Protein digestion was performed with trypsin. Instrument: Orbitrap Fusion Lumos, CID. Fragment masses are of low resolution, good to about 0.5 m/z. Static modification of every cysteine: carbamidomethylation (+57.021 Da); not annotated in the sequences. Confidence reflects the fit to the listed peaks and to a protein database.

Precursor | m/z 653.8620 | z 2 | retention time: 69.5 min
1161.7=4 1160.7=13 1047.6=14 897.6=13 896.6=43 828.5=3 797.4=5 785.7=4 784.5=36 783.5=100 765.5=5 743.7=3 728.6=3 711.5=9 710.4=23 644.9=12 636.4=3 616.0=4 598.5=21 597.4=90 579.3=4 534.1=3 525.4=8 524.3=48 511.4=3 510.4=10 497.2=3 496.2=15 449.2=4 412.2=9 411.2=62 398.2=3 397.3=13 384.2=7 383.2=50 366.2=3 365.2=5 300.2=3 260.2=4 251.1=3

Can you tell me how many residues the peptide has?
Peptide length = 11 residues.

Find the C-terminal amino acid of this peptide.
Lysine, symbol K.

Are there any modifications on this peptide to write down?
Yes, it carries cyclisation to pyroglutamate on the N-terminus.

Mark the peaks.
y(2): 260.2
a(4) or y(6)-H2O++: 383.2
y(3): 397.3
y(3) iso1: 398.2
b(4): 411.2
b(4) iso1: 412.2
y(8)-H2O++ or a(5): 496.2
y(4): 510.4
y(4) iso1: 511.4
b(5): 524.3
b(5) iso1: 525.4
y(9)++: 534.1
y(5)-H2O: 579.3
y(5): 597.4
y(5) iso1: 598.5
precursor-H2O++: 644.9
b(6): 710.4
b(6) iso1: 711.5
y(6)-H2O: 765.5
y(6): 783.5
y(6) iso1: 784.5
b(7): 797.4
y(7): 896.6
y(7) iso1: 897.6
b(9): 1047.6
b(10): 1160.7
b(10) iso1: 1161.7

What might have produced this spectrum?
[Gln->pyro-Glu]-QEGLLWSLHLK (prob. 99%)

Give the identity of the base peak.
m/z 783.5 is y(6): the last 6 residues (WSLHLK), charge 1+.

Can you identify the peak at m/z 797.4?
The peak at m/z 797.4 is b(7): the first 7 residues (QEGLLWS), charge 1+.

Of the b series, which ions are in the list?
b4, b5, b6, b7, b9 and b10.